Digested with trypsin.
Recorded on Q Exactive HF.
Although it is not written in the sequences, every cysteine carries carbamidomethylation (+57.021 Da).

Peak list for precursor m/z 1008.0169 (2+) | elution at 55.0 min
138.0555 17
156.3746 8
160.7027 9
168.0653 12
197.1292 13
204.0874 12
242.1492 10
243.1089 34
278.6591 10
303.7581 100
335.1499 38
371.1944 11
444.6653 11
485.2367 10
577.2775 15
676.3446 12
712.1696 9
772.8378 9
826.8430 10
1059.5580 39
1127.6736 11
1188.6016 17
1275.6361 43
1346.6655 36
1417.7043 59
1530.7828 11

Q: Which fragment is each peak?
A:
m/z 335.1499: y2 +CR
m/z 577.2775: y4 +LE
m/z 676.3446: y5 +V
m/z 1059.5580: y9
m/z 1188.6016: y10 +E
m/z 1275.6361: y11 +S
m/z 1346.6655: y12 +A
m/z 1417.7043: y13 +A
m/z 1530.7828: y14 +I
m/z 371.1944: b3 +ELQ
m/z 485.2367: b4 +N
m/z 242.1492: internal LQ
m/z 243.1089: internal QN

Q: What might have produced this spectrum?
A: ELQNIAASEGQVVVLECR
Certainty: very high